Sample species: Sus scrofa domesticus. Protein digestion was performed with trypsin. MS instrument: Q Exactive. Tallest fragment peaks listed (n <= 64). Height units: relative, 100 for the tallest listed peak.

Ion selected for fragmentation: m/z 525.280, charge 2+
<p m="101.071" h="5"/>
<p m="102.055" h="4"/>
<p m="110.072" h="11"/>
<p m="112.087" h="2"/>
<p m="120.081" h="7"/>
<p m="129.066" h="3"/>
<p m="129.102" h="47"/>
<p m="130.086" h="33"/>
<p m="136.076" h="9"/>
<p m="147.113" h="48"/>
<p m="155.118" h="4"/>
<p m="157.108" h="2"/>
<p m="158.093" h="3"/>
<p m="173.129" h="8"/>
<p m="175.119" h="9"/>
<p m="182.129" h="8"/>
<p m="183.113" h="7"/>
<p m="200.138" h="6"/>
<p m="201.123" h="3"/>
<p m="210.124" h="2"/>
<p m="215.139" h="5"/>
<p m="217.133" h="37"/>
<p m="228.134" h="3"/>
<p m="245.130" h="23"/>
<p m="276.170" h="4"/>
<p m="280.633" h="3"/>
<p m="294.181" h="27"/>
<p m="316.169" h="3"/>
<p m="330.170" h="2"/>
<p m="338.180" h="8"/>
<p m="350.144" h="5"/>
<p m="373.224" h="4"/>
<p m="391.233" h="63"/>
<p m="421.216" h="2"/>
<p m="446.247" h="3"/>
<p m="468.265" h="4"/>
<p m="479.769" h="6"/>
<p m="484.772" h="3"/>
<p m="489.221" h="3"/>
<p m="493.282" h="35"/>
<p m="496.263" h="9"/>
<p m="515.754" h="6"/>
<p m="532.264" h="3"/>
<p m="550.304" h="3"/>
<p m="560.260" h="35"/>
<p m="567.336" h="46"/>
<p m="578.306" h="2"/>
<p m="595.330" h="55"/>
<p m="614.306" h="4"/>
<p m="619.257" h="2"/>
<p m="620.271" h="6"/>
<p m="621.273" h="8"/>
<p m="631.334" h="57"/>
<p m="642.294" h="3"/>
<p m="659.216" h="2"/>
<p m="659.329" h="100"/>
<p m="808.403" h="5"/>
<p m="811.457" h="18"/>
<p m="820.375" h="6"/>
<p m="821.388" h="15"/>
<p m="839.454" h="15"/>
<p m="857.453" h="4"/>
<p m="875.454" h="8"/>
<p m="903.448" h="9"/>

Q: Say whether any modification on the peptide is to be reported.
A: Yes, it has oxidation on M3.

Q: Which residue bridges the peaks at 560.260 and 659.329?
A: The interval measures 99.069 and matches valine (V), residue mass 99.068.

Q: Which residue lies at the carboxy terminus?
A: Residue: lysine (K).

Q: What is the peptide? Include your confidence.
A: RAM[+15.9949]GGAVPFK
Certainty: 0.98

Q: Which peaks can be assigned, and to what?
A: [(112.09, "immonium R-NH3"), (120.08, "immonium F"), (129.10, "y_1-H2O"), (130.09, "y_1-NH3"), (147.11, "y_1"), (228.13, "internal GAV"), (276.17, "y_2-H2O"), (280.63, "b_6++"), (294.18, "y_2"), (330.17, "b_7++"), (373.22, "y_3-H2O"), (391.23, "y_3"), (489.22, "b_5"), (493.28, "precursor-CH4SO++"), (496.26, "b_6-CH4SO"), (532.26, "a_6"), (560.26, "b_6"), (595.33, "b_7-CH4SO"), (631.33, "a_7"), (659.33, "b_7"), (839.45, "b_9-CH4SO"), (875.45, "a_9"), (903.45, "b_9")]

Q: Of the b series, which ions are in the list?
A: b5, b6, b7 and b9.

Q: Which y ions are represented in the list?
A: y1, y2 and y3.